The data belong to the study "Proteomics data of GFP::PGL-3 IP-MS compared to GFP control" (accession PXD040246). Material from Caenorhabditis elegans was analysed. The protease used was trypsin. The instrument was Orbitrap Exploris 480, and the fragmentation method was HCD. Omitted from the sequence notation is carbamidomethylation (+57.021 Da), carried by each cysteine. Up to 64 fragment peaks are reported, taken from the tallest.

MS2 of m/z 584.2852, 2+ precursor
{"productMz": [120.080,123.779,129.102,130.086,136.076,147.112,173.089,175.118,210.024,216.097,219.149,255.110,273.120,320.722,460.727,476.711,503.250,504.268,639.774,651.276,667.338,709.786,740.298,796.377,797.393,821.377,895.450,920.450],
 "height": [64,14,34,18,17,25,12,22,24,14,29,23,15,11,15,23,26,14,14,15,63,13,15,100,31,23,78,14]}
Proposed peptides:
  GSQVEYESLR, probability 0.99
Chemical formula: C49H78N14O19 | Precursor mass error: -0.8 ppm | Explained intensity: 48% | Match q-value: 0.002 | From protein: Protein bicaudal D homolog (bicd-1, V6CJ04) | Organism: Caenorhabditis elegans | Order not fixed by the main ion series: G1-Q3, E7-L9
Peak annotations:
175.118 y1
504.268 y4
667.338 y5
796.377 y6
895.450 y7
273.120 b3
503.250 y8-H2O²⁺
255.110 b3-H2O
216.097 int SQ
136.076 imm Y